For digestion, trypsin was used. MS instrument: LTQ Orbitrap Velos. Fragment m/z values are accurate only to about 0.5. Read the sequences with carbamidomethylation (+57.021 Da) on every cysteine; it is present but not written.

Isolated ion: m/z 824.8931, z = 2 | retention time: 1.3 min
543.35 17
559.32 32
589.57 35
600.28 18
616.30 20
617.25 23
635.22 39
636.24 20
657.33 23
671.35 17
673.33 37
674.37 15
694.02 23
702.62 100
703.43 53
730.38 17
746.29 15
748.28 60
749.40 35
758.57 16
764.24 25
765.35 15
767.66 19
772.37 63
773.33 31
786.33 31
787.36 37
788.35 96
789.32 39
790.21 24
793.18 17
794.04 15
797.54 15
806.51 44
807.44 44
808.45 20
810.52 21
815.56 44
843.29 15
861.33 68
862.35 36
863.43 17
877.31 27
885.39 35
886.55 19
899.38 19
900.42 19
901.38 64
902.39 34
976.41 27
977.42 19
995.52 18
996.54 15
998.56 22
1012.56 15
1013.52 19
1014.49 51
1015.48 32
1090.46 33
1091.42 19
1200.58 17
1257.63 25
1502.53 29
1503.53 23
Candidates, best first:
1) DEFGGELIDGGPW[+15.9949]LK - 50%
2) DEFGGELIDGGP[+15.9949]WLK - 25%
The fragments leave the site open.
Assignments (best match):
mz,ion
559.32,y4
616.30,y5
617.25,b6-H2O
635.22,b6
636.24,b6 isotope
673.33,y6
674.37,y6 isotope
748.28,b7
749.40,b7 isotope
788.35,y7
789.32,y7 isotope
815.56,precursor-H2O++
843.29,b8-H2O
861.33,b8
862.35,b8 isotope
901.38,y8
902.39,y8 isotope
976.41,b9
977.42,b9 isotope
1014.49,y9
1015.48,y9 isotope
1090.46,b11
1091.42,b11 isotope
1200.58,y11
1257.63,y12
1502.53,b14
1503.53,b14 isotope